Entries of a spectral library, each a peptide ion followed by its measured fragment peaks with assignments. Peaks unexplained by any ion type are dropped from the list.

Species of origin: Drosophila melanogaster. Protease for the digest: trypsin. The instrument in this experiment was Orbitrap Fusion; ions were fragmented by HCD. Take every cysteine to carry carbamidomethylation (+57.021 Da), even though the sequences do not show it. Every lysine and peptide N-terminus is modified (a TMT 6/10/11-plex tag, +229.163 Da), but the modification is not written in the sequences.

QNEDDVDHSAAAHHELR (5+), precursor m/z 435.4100
110.071 100 immonium H
158.092 5 y1-NH3
159.076 4 int(SA)
175.119 14 y1
225.098 11 int(HS)
230.170 19 cleaved tag
253.092 17 int(DH)
277.655 24 y4++
288.202 16 y2
330.234 7 a1
346.185 9 y5++
358.228 29 b1
376.859 4 y10+++
417.244 17 y3
452.740 5 y8++
455.245 7 b2-NH3
472.270 20 b2
487.251 5 y9-H2O++
496.256 13 y9++
554.304 27 y4
584.287 3 b3-NH3
691.362 11 y5
699.313 4 b4-NH3
762.399 5 y6
833.436 3 y7
991.502 6 y9
P(correct): 99%

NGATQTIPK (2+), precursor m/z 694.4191
230.170 44 cleaved tag
316.218 4 a1
344.212 16 b1
376.275 15 y1
401.234 9 b2
444.277 9 a3
472.271 19 b3
473.328 100 y2
573.320 10 b4
586.412 7 y3
673.383 5 a5
685.416 7 parent-H2O++
685.905 11 parent-NH3++
687.461 5 y4
701.379 18 b5
774.430 10 a6
784.414 13 b6-H2O
802.426 37 b6
887.515 10 a7
897.498 12 b7-H2O
915.509 30 b7
916.570 4 y6
1044.622 4 y8
P(correct): 99%

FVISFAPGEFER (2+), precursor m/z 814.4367
112.087 8 immonium R-NH3
120.081 30 immonium F
155.081 12 int(PG)
158.092 12 y1-NH3
175.119 67 y1
230.170 100 cleaved tag
284.124 29 int(PGE)
349.243 35 a1
377.238 77 b1
431.191 12 int(PGEF)
434.204 11 y3-NH3
448.312 22 a2
451.229 21 y3
476.307 54 b2
560.235 14 int(PGEFE)
589.391 31 b3
658.411 9 b4-H2O
676.422 38 b4
717.320 27 y6-NH3
734.345 28 y6
795.497 12 a5
805.381 14 y7
805.482 25 b5-H2O
823.490 23 b5
894.527 38 b6
952.451 13 y8
1039.483 46 y9
1152.568 50 y10
1251.635 41 y11
P(correct): 99%

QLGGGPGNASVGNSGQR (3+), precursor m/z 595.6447
155.081 9 int(GP)
175.119 14 y1
230.170 44 cleaved tag
269.124 20 int(PGN)
326.145 8 int(GPGN)
358.229 26 b1
447.231 7 y4
471.313 14 b2
528.334 14 b3
585.355 32 b4
601.269 9 y6-NH3
614.382 28 a5
618.295 68 y6
642.377 100 b5
717.363 24 y7
796.451 20 b7
804.395 42 y8
875.433 12 y9
910.493 10 b8
P(correct): 99%

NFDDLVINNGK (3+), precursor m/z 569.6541
120.081 9 immonium F
230.170 19 cleaved tag
344.214 8 b1
376.276 9 y1
433.297 13 y2
547.341 14 y3
606.310 11 b3
644.354 6 y4-NH3
661.384 18 y4
721.335 100 b4
774.467 7 y5
834.418 40 b5
933.490 18 b6
P(correct): 99%